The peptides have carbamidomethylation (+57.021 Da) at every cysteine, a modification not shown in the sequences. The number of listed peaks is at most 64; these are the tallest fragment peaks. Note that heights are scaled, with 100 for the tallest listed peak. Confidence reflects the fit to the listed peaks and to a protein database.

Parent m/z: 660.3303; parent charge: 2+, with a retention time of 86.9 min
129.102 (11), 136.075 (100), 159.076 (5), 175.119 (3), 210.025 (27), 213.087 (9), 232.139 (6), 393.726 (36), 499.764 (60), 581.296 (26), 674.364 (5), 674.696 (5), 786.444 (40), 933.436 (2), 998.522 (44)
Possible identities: {"SAYPDPSKLEGR": "fairly confident, 90%"}
Modified residues: none
Molecular formula: C57H90N16O20
Calculated monoisotopic mass: 1318.6517 Da
Mass error: -4.3 ppm
Share of listed intensity explained: 87%
Cleavages seen: 5 of 11
Protein match: Methionine--tRNA ligase (metG, Q88NV7)
Residues: 620-631
Taxon: Pseudomonas putida
Measured neutral mass: 1318.646 Da
Residues the ladder does not order: S1-A2, P4-D5, P6-E10
Peak identities: [(136.08, "Y immonium"), (159.08, "b2"), (175.12, "y1"), (213.09, "int PD"), (232.14, "y2"), (393.73, "y7(2+)"), (499.76, "y9(2+)"), (581.30, "y10(2+)"), (786.44, "y7"), (998.52, "y9")]

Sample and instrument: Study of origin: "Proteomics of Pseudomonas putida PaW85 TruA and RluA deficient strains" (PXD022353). organism=Pseudomonas putida KT2440. Sample conditions: strain: PaW85 (KT2440 isogenic); material: whole cells; genotype: rluA deletion; medium: M9 glucose + casamino acids; time: mid-log phase. The proteins were cleaved with trypsin. Measurements were performed with LTQ Orbitrap XL as the instrument.